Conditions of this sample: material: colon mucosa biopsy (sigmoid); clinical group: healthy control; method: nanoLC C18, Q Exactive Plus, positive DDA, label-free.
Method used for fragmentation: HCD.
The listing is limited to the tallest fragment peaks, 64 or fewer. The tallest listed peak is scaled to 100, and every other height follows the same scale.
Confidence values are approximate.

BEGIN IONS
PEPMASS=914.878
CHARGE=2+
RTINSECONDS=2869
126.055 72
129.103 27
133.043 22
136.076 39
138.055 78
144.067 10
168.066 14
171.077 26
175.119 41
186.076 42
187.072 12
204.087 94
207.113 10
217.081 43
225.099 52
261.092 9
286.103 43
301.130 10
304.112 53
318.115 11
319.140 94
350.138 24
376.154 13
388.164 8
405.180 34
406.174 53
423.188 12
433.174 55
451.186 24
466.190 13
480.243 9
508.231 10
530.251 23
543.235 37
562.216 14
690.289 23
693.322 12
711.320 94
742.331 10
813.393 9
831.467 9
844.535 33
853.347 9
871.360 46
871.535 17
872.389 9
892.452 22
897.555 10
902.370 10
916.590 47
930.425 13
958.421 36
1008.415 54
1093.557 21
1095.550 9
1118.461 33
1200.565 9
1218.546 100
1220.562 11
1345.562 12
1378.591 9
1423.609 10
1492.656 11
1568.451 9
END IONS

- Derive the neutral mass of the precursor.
  1827.741 Da, i.e. (m/z − 1.00728) × 2.

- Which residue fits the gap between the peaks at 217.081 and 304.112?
  gap=87.031; residue=serine (S); residue mass=87.032

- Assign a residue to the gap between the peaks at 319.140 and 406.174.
  A gap of 87.034 fits serine (S), residue mass 87.032.

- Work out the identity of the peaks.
  319.140 (y2); 406.174 (y3); 543.235 (y4); 711.320 (y6); 871.360 (y7); 1008.415 (y8); 1218.546 (y10); 1378.591 (y11); 217.081 (b2); 304.112 (b3); 451.186 (b4); 958.421 (b8); 1118.461 (b9); 1423.609 (b12); 301.130 (y2-H2O); 388.164 (y3-H2O); 693.322 (y6-H2O); 853.347 (y7-H2O); 1200.565 (y10-H2O); 286.103 (b3-H2O); 433.174 (b4-H2O); 423.188 (a4); 930.425 (a8); 225.099 (int HS); 350.138 (int DSF); 466.190 (int HC(+57.02)PA); 530.251 (int PAHSH); 133.043 (imm(C(cam))); 136.076 (imm(Y))

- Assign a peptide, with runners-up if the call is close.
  {"TDSFC(+57.02)PLHC(+57.02)PAHSHY": 0.99}

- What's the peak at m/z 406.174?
  m/z: 406.174 | Ion: y3 | Description: the last 3 residues (SHY), charge 1+

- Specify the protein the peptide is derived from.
  IgGFc-binding protein (FCGBP, Q9Y6R7), residues 5113 to 5127.

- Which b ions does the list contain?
  b2, b3, b4, b8, b9 and b12.

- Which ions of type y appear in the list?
  y2, y3, y4, y6, y7, y8, y10 and y11.